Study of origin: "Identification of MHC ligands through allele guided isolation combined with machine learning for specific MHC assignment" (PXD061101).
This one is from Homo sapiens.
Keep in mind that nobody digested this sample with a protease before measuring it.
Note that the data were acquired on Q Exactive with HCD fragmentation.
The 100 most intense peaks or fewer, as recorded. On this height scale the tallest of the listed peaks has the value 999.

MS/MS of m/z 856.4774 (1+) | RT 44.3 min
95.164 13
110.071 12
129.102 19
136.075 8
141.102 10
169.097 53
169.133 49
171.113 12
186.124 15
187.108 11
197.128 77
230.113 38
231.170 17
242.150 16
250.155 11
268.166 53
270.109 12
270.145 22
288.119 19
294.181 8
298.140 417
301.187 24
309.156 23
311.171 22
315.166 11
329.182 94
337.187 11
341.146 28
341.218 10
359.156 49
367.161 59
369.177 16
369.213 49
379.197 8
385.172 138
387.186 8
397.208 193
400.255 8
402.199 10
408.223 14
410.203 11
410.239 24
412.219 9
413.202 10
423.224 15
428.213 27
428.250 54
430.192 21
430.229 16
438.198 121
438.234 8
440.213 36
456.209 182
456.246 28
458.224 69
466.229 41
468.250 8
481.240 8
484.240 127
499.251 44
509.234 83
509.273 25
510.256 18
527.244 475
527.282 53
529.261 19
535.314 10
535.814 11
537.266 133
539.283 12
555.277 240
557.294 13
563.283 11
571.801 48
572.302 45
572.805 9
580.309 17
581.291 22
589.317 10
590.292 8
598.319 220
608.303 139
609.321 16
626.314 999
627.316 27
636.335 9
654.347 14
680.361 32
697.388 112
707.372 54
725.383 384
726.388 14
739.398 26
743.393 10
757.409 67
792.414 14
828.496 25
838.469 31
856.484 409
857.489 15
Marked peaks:
- 231.17: y2
- 589.32: y6
- 757.41: y8
- 197.13: b2
- 268.17: b3
- 397.21: b4
- 484.24: b5
- 555.28: b6
- 626.31: b7
- 725.38: b8
- 739.40: y8-18
- 379.20: b4-18
- 466.23: b5-18
- 537.27: b6-18
- 608.30: b7-18
- 707.37: b8-18
- 169.13: a2
- 369.21: a4
- 456.25: a5
- 527.28: a6
- 598.32: a7
- 697.39: a8
- 838.47: parent-18
- 141.10: internal PA-28
- 169.10: internal PA
- 171.11: internal AV
- 230.11: internal SAA
- 242.15: internal AAV
- 270.11: internal AES-18
- 288.12: internal AES
- 298.14: internal PAE
- 329.18: internal SAAV
- 359.16: internal AESA
- 385.17: internal PAES
- 456.21: internal PAESA
- 527.24: internal PAESAA
- 627.32: b7 iso1
- 726.39: b8 iso1
Match: VPAESAAVL - very high
Modifications: none; Chemical formula: C38H65N9O13; Monoisotopic mass: 855.4702 Da; Share of listed intensity explained: 73%; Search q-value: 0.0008; Precursor neutral mass: 855.470 Da; Order taken from the database: none